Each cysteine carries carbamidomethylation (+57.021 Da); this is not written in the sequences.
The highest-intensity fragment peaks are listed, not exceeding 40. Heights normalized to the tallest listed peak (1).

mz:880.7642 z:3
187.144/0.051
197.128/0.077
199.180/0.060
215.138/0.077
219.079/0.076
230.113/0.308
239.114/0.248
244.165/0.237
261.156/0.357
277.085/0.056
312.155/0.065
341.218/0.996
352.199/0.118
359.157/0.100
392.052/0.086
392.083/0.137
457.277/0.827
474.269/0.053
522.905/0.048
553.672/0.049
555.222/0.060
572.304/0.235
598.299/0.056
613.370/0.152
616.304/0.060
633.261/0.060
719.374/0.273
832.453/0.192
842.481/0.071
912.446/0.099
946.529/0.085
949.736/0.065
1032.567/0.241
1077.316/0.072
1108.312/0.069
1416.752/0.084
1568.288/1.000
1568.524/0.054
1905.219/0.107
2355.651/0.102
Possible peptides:
  TQEAQSGPLWYAM[Oxidation]ESLIFDPVNK, probability 90%
PTMs: oxidation on M13
Formula: C119H178N28O38S
Calculated monoisotopic mass: 2639.2578 Da
Precursor error: +4.9 ppm
Explained intensity: 38%
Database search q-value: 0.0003
Observed mass: 2639.271 Da
Labelled peaks: y4 = 457.277, y2 = 261.156, b2 = 230.113, y6 = 719.374, y9 = 1032.567, y5 = 572.304, y7 = 832.453, b3 = 359.157, b9 = 912.446, internal DPV = 312.155

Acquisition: Organism: Schistosoma mansoni. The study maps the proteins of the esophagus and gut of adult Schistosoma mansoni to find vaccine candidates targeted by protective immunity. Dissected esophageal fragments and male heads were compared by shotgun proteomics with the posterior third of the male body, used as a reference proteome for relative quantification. Sample details: material: esophageal fragment; time: adult, 45 days after mouse infection. Proteolysis: trypsin.